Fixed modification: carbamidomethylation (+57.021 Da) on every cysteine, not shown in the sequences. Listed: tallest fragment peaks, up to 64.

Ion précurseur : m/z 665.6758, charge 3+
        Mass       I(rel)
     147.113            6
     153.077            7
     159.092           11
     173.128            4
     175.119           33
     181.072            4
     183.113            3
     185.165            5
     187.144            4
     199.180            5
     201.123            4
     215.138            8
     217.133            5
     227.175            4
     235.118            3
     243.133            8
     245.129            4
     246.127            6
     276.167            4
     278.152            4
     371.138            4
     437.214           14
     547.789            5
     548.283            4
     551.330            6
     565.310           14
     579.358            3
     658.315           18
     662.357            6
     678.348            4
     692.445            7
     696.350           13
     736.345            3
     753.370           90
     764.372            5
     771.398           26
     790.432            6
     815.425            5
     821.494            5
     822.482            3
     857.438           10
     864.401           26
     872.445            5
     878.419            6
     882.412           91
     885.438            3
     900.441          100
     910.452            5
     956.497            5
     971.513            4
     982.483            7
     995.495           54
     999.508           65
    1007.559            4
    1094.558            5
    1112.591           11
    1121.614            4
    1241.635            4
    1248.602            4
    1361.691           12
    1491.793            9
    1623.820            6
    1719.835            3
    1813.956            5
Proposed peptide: VAAINVCGRGPFSDVSAFK
Match confidence: 40%
Competing matches: none of these, probability 60%
Peaks accounted for: 147.113 = y1, 183.113 = y3^2, 551.330 = y5, 276.167 = y5^2, 753.370 = y7, 900.441 = y8, 548.283 = b11^2, 736.345 = y7-17

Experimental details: The sample was sourced from Nematostella vectensis. enzyme=trypsin. The instrument in this experiment was Q Exactive. These are deconvoluted peaks, so an ion of higher charge, the precursor included, can appear at its 1+ m/z.